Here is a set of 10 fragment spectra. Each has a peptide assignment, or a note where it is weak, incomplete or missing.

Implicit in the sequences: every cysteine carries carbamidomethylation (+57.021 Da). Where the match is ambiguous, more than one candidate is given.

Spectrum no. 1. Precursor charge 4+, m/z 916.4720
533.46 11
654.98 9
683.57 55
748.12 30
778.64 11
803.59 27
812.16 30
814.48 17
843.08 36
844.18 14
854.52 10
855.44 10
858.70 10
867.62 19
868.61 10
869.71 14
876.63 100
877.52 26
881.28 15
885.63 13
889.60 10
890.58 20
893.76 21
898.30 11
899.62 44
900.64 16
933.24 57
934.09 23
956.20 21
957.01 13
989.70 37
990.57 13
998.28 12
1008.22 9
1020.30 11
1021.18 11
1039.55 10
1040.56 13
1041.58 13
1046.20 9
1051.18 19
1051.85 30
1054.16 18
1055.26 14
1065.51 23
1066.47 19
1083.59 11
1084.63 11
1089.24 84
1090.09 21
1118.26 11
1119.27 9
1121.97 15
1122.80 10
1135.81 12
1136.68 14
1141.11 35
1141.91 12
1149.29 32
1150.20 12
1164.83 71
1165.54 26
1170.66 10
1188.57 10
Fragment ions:
- 1065.51: y(9)
- 1136.68: y(10)
- 683.57: y(13)^2+
- 748.12: y(14)^2+
- 876.63: y(16)^2+
- 933.24: y(17)^2+
- 989.70: y(18)^2+
- 1054.16: y(19)^2+
- 1118.26: y(21)^2+
- 1141.11: y(32)^3+
- 1164.83: y(33)^3+
- 1170.66: b(12)
- 778.64: b(16)^2+
- 843.08: b(17)^2+
- 899.62: b(18)^2+
- 956.20: b(19)^2+
- 1149.29: b(22)^2+
- 1089.24: y(30)^3+ or y(20)^2+
- 1066.47: y(9) isotope
What it could be:
  VAAGVLCELAADKEGAELIEQEGATAPLTELLHSR selected as M+1, 85%
  none of these, 15%

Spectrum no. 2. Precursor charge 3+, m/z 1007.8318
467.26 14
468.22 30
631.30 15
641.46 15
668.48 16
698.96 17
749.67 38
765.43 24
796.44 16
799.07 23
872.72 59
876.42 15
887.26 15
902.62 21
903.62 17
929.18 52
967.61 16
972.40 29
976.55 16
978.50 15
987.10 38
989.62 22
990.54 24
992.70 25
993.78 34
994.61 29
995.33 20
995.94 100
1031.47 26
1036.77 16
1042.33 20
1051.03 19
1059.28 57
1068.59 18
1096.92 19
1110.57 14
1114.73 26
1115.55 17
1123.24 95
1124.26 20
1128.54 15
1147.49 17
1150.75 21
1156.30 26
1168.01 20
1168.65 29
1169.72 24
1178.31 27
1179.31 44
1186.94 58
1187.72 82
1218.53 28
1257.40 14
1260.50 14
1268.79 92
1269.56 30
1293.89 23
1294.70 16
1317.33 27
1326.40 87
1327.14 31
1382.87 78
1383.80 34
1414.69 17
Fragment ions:
- 668.48: y(6)
- 902.62: y(8)
- 1031.47: y(9)
- 1168.65: y(10)
- 641.46: y(11)^2+
- 698.96: y(12)^2+
- 749.67: y(13)^2+
- 799.07: y(14)^2+
- 872.72: y(15)^2+
- 929.18: y(16)^2+
- 993.78: y(17)^2+
- 1059.28: y(18)^2+
- 1123.24: y(19)^2+
- 1186.94: y(20)^2+
- 1268.79: y(21)^2+
- 1326.40: y(22)^2+
- 1382.87: y(23)^2+
- 995.94: b(16)^2+
- 468.22: b(4)-NH3
- 631.30: b(5)-NH3
- 1147.49: b(9)-NH3
- 1414.69: b(24)-H2O^2+
- 876.42: a(7)
- 467.26: b(4)-H2O or y(4)-NH3
- 1169.72: y(10) isotope
What it could be:
  QQLDYQQMEIFVTDLHEFSSPIPVR selected as M+1, 80%
  Q[+0.9840]QLDYQQMEIFVTDLHEFSSPIPVR, 10%
The 1 Da shift has two readings: isotope or deamidation.

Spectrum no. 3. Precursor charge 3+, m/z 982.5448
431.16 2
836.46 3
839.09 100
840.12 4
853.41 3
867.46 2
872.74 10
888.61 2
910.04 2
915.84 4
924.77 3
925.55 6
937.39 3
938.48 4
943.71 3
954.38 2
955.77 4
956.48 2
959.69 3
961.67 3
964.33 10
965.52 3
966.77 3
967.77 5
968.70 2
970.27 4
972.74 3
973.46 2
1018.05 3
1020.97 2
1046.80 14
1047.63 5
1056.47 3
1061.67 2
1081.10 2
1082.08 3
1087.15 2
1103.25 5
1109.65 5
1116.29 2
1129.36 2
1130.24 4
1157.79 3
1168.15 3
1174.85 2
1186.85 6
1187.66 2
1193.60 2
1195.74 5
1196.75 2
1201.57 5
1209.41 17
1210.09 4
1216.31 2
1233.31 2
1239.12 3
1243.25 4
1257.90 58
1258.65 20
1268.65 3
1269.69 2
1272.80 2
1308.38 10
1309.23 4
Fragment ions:
- 1195.74: y(10)
- 1046.80: y(18)^2+
- 1209.41: y(21)^2+
- 1257.90: y(22)^2+
- 839.09: y(22)^3+
- 1308.38: y(23)^2+
- 872.74: y(23)^3+
- 431.16: b(4)
- 853.41: b(8)
- 1196.75: y(10) isotope
What it could be:
  LSETPPDIMPSLLQNIFLIVTSYKPK selected as M+1, 85%
  none of these, 15%

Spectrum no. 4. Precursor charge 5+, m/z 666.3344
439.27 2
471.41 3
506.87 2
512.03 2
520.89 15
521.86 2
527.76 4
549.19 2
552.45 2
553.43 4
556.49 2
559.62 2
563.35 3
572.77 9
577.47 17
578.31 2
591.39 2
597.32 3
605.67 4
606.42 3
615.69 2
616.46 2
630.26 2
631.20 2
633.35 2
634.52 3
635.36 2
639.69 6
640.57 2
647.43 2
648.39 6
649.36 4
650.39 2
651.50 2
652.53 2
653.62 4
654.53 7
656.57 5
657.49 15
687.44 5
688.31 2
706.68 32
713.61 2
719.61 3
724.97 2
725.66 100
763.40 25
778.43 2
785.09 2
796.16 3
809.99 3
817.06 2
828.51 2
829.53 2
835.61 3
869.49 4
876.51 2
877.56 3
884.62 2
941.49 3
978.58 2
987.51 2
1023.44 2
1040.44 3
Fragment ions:
- 706.68: y(20)^3+
- 725.66: y(21)^3+
- 763.40: y(22)^3+
- 941.49: b(9)
- 1040.44: b(10)
- 520.89: b(10)^2+
- 577.47: b(11)^2+
- 835.61: b(17)^2+
What it could be:
  YQGHISAALVLGGVDSTGPHLYSVYPHGSTDK selected as M+1, 90%

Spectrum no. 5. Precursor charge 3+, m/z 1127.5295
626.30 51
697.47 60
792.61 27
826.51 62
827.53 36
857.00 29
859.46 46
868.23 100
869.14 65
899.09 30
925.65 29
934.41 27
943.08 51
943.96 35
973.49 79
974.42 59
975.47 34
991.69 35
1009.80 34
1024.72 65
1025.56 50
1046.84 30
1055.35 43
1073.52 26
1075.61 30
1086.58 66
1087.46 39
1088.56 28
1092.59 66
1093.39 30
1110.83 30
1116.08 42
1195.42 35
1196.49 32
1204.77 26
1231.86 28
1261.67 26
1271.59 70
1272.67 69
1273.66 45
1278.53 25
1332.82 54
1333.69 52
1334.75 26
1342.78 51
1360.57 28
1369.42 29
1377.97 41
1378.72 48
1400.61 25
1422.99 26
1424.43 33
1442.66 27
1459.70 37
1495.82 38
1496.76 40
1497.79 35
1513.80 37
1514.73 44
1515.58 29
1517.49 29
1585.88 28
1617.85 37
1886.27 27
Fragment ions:
- 626.30: y(5)
- 697.47: y(6)
- 826.51: y(7)
- 973.49: y(8)
- 1086.58: y(9)
- 1271.59: y(11)
- 1513.80: y(13)
- 857.00: y(16)^2+
- 943.08: y(18)^2+
- 1024.72: y(19)^2+
- 1422.99: y(26)^2+
- 1073.52: y(29)^3+
- 1496.76: b(12)
- 899.09: b(16)^2+
- 991.69: b(18)^2+
- 1204.77: b(22)^2+
- 1278.53: b(23)^2+
- 1342.78: b(24)^2+
- 1459.70: b(26)^2+
- 1617.85: b(29)^2+
- 925.65: b(17)-H2O^2+
- 1369.42: b(25)-H2O^2+
- 934.41: b(17)^2+ or y(18)-NH3^2+
- 827.53: y(7) isotope
- 974.42: y(8) isotope
- 1087.46: y(9) isotope
- 1272.67: y(11) isotope
- 1497.79: b(12) isotope
What it could be:
  YEN[+0.9840]KPNICVTLYGDGAANQGQLFEAYNMAK, 35%
  YENKPN[+0.9840]ICVTLYGDGAANQGQLFEAYNMAK, 25%
  YENKPNICVTLYGDGAANQ[+0.9840]GQLFEAYNMAK, 15%
  YENKPNICVTLYGDGAAN[+0.9840]QGQLFEAYNMAK, 5%
  none of these, 20%
These differ only in where the modification sits.

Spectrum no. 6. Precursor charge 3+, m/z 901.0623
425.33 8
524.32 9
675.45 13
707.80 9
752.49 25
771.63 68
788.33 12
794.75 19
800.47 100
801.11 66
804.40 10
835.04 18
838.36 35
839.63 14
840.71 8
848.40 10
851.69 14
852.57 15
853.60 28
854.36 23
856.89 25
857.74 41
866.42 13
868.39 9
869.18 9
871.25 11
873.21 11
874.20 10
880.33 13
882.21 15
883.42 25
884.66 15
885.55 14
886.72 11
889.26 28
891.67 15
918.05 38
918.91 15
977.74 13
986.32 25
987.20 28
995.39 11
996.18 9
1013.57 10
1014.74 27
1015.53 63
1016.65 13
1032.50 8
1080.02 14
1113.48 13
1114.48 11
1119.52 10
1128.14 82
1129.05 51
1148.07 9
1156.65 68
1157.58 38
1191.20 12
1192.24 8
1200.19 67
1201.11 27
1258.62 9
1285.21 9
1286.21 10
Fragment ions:
- 675.45: y(6)
- 804.40: y(7)
- 1032.50: y(9)
- 1258.62: y(11)
- 707.80: y(12)^2+
- 788.33: y(13)^2+
- 853.60: y(14)^2+
- 918.05: y(15)^2+
- 986.32: y(16)^2+
- 1128.14: y(19)^2+
- 1156.65: y(20)^2+
- 771.63: y(20)^3+
- 1200.19: y(21)^2+
- 838.36: y(22)^3+
- 1285.21: y(23)^2+
- 866.42: b(9)
- 995.39: b(10)
- 835.04: b(15)^2+
- 1013.57: b(18)^2+
- 1113.48: b(20)^2+
- 848.40: b(9)-H2O
- 800.47: y(21)^3+ or b(22)^3+
What it could be:
  MGISGPEGHEMCRPEEVEAEATQR selected as M+1, 90%

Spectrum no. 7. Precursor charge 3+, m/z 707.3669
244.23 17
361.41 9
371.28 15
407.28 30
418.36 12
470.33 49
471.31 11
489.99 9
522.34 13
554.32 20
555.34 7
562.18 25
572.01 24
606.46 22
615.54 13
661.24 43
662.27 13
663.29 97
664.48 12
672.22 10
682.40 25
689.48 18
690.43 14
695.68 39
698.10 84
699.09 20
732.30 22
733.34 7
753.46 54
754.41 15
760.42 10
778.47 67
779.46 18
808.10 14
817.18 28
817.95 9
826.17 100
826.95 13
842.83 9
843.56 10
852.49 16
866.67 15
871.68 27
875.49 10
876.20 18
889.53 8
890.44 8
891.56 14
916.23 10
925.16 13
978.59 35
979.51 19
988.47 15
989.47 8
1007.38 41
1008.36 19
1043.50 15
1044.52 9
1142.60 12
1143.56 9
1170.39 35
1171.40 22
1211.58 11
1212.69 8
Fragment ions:
- 361.41: y(3)
- 418.36: y(4)
- 606.46: y(6)
- 663.29: y(7)
- 778.47: y(8)
- 891.56: y(9)
- 978.59: y(10)
- 489.99: y(10)^2+
- 826.17: y(16)^2+
- 875.49: y(17)^2+
- 925.16: y(18)^2+
- 371.28: b(4)
- 470.33: b(5)
- 1043.50: b(10)
- 522.34: b(10)^2+
- 1142.60: b(11)
- 572.01: b(11)^2+
- 615.54: b(12)^2+
- 672.22: b(13)^2+
- 760.42: y(8)-H2O
- 866.67: y(17)-H2O^2+
- 916.23: y(18)-H2O^2+
- 871.68: b(18)-H2O^2+
- 244.23: a(3)
- 471.31: b(5) isotope
- 664.48: y(7) isotope
- 779.46: y(8) isotope
- 979.51: y(10) isotope
- 1044.52: b(10) isotope
- 1143.56: b(11) isotope
What it could be:
  N[+0.9840]GVVVPNSQFVSIDGSTGTLK, 90%

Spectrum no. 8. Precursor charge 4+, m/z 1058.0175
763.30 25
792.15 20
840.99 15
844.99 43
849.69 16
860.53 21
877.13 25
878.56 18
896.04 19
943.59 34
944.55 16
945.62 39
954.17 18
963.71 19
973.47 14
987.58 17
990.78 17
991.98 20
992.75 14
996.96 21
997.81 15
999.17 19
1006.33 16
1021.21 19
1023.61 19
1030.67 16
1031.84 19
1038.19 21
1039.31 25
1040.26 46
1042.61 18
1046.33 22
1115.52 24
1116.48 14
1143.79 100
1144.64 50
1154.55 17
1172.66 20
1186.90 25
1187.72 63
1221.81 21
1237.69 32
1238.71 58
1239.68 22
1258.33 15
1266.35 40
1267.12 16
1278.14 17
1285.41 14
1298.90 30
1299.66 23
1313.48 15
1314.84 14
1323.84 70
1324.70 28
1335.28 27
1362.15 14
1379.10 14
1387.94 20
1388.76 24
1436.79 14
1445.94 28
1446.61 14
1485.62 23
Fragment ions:
- 763.30: y(6)
- 1143.79: y(19)^2+
- 1237.69: y(21)^2+
- 1266.35: y(22)^2+
- 1387.94: y(24)^2+
- 1238.71: b(11)
- 849.69: b(15)^2+
- 1335.28: b(24)^2+
- 945.62: y(16)^2+ or y(8)-H2O
- 1239.68: b(11) isotope
What it could be:
  LLLENNADKNLTDENGTSPLWVACQNGHCEAVQYLLK selected as M+1, 40%
  LLLENNADKNLTDEN[+0.9840]GTSPLWVACQNGHCEAVQYLLK, 35%
  none of these, 25%
The 1 Da shift has two readings: isotope or deamidation.

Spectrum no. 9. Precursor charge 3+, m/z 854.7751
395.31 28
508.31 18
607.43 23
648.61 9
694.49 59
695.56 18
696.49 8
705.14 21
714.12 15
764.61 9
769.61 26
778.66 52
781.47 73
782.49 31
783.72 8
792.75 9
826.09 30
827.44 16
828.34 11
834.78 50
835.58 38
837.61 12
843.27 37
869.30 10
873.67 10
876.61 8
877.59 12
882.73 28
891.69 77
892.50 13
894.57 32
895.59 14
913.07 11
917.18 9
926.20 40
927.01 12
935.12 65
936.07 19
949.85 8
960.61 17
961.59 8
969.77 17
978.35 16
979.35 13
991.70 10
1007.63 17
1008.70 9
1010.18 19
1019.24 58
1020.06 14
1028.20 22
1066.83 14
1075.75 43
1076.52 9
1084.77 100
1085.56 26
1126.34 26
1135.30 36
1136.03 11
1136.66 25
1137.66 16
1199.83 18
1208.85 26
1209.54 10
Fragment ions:
- 395.31: y(3)
- 508.31: y(4)
- 607.43: y(5)
- 694.49: y(6)
- 781.47: y(7)
- 894.57: y(8)
- 1007.63: y(9)
- 1136.66: y(10)
- 949.85: y(17)^2+
- 714.12: b(14)^2+
- 778.66: b(15)^2+
- 834.78: b(16)^2+
- 891.69: b(17)^2+
- 935.12: b(18)^2+
- 1028.20: b(20)^2+
- 1084.77: b(21)^2+
- 1135.30: b(22)^2+
- 1208.85: b(23)^2+
- 877.59: y(8)-NH3
- 826.09: b(16)-H2O^2+
- 926.20: b(18)-H2O^2+
- 1019.24: b(20)-H2O^2+
- 1075.75: b(21)-H2O^2+
- 1199.83: b(23)-H2O^2+
- 695.56: y(6) isotope
- 782.49: y(7) isotope
- 895.59: y(8) isotope
- 1008.70: y(9) isotope
- 1137.66: y(10) isotope
What it could be:
  N[+0.9840]GNLHAGEIATM[+15.9949]SLELLSSVLTFK, 75%
  NGN[+0.9840]LHAGEIATM[+15.9949]SLELLSSVLTFK, 10%
These differ only in where the modification sits.

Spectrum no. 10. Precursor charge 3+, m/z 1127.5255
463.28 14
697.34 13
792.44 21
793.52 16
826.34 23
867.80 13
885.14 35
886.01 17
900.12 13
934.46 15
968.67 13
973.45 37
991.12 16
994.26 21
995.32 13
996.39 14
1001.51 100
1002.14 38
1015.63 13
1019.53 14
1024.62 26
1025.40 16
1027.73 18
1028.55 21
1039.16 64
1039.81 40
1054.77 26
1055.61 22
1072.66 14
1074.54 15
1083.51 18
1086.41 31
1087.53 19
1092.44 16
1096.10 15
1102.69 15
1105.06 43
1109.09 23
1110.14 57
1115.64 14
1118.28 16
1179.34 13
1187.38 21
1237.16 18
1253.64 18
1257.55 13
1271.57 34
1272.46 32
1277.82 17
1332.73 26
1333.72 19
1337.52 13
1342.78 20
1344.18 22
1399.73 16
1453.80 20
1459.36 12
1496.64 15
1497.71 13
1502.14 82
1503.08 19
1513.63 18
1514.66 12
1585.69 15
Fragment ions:
- 463.28: y(4)
- 697.34: y(6)
- 826.34: y(7)
- 973.45: y(8)
- 1086.41: y(9)
- 1271.57: y(11)
- 1399.73: y(12)
- 1514.66: y(13)
- 1585.69: y(14)
- 1019.53: b(8)
- 1332.73: b(11)
- 1342.78: b(24)^2+
- 1496.64: y(13)-H2O
- 1001.51: b(8)-H2O
- 1087.53: y(9) isotope
- 1272.46: y(11) isotope
- 1333.72: b(11) isotope
- 1497.71: y(13)-H2O isotope
What it could be:
  YENKPNICVTLYGDGAAN[+0.9840]QGQLFEAYNMAK, 40%
  YENKPNICVTLYGDGAANQGQLFEAYNMAK selected as M+1, 10%
  YENKPN[+0.9840]ICVTLYGDGAANQGQLFEAYNMAK, 10%
  YEN[+0.9840]KPNICVTLYGDGAANQGQLFEAYNMAK, 10%
  none of these, 30%

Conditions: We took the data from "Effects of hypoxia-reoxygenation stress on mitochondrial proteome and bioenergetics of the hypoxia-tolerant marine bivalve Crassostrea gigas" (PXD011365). The sample derives from Magallana gigas. Proteolysis: trypsin. MS2 resolution: low (0.5 m/z tolerance).